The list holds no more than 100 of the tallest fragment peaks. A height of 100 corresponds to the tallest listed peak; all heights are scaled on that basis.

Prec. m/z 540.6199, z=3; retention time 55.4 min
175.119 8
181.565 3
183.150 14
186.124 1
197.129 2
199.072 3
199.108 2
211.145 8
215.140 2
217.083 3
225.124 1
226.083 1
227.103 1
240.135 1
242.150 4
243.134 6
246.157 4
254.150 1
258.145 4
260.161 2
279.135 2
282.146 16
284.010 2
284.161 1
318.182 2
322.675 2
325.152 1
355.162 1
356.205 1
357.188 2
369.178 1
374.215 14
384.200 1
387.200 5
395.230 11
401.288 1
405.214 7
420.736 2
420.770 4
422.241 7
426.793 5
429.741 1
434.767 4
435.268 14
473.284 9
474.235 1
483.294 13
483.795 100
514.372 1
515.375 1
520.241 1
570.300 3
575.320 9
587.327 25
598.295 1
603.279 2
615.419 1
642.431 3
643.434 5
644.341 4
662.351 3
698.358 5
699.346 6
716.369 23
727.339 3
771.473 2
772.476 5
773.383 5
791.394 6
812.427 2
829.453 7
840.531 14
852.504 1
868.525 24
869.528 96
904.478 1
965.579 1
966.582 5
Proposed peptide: K(+42.01)SFK(+42.01)SELENVQAR, 0.90
PTMs: acetylation on K1 and acetylation on K4
Formula: C70H114N20O24
Calculated mass: 1618.8315 Da
Precursor mass error: +3.9 ppm
Backbone bonds with an ion: 11 of 12
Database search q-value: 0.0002
Species: Saccharomyces cerevisiae
Neutral mass: 1618.838 Da
Peak identities: 587.327 (y5), 716.369 (y6), 374.215 (y3), 575.320 (b4), 473.284 (y4), 175.119 (y1), 829.453 (y7), 405.214 (b3), 699.346 (y6-NH3), 791.394 (b6), 773.383 (b6-H2O), 387.200 (b3-H2O), 698.358 (y6-H2O), 246.157 (y2), 644.341 (b5-H2O), 258.145 (b2), 662.351 (b5), 570.300 (y5-NH3), 357.188 (y3-NH3), 322.675 (b5-H2O(2+)), 812.427 (y7-NH3), 240.135 (b2-H2O), 904.478 (b7), 356.205 (y3-H2O)

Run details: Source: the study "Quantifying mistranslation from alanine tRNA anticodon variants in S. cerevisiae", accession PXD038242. Origin (species): Saccharomyces cerevisiae. Sample conditions: material: cells; medium: medium lacking leucine and uracil. Digestion of the proteins employed trypsin. MS/MS on Orbitrap Eclipse, fragmentation by HCD.